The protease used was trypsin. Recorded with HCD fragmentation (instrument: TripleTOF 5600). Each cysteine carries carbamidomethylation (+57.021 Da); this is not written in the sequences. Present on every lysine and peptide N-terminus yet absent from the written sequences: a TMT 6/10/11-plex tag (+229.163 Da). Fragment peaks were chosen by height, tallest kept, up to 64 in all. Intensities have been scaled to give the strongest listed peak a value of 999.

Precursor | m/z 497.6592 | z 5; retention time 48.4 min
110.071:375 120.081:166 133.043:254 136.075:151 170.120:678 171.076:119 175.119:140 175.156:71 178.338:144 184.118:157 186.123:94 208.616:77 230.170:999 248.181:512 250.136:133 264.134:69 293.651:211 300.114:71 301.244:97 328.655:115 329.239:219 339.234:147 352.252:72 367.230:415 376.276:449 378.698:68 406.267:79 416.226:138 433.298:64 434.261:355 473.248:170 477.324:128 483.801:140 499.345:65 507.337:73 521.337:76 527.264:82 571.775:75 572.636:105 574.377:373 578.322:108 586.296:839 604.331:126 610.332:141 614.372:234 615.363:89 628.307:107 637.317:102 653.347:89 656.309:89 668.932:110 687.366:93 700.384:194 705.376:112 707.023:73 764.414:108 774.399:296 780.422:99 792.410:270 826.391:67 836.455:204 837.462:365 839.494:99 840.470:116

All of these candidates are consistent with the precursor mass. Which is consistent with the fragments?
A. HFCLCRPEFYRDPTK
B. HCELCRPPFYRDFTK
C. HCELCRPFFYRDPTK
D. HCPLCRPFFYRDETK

C = HCELCRPFFYRDPTK.

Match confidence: 0.99
Identified fragments: intact tag = 230.170, y1 = 376.276, b1 = 367.230, H immonium = 110.071, y3 = 574.377, C(cam) immonium = 133.043, y9²⁺ = 700.384, F immonium = 120.081, b1²⁺ = 184.118, Y immonium = 136.075, a1 = 339.234, y12³⁺ = 610.332, y2 = 477.324, b3²⁺ = 328.655, y7²⁺ = 578.322, a3 = 628.307, y11³⁺ = 572.636, y13³⁺ = 653.347, b3 = 656.309, b2 = 527.264, b2²⁺ = 264.134, int. PFFYRD = 826.391